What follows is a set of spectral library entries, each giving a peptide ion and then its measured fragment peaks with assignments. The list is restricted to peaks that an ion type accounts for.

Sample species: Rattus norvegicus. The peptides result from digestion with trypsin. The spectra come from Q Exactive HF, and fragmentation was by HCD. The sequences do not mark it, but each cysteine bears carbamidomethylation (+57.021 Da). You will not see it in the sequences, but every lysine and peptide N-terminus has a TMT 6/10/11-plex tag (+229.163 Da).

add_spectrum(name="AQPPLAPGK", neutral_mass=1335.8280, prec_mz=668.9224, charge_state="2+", peaks=[(230.17, 54, "cleaved tag"), (273.21, 12, "a1"), (301.21, 36, "b1"), (376.28, 23, "y1"), (379.24, 7, "int(PPLA)"), (401.28, 15, "a2"), (429.27, 100, "b2"), (454.79, 39, "y7++"), (526.32, 6, "b3"), (530.35, 66, "y3"), (601.39, 17, "y4"), (660.41, 13, "precursor-NH3++"), (736.46, 8, "b5"), (807.49, 21, "b6"), (811.53, 17, "y6"), (908.58, 70, "y7"), (1019.62, 6, "y8-NH3")])
Estimated probability: 99%

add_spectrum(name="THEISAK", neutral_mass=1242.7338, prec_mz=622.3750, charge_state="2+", peaks=[(110.07, 54, "immonium H"), (230.17, 100, "cleaved tag"), (331.22, 28, "b1"), (376.28, 63, "y1"), (447.32, 21, "y2"), (468.28, 24, "b2"), (534.34, 39, "y3"), (597.32, 29, "b3"), (613.38, 19, "precursor-H2O++"), (647.43, 41, "y4"), (710.41, 16, "b4"), (776.48, 22, "y5"), (913.53, 27, "y6")])
Estimated probability: 99%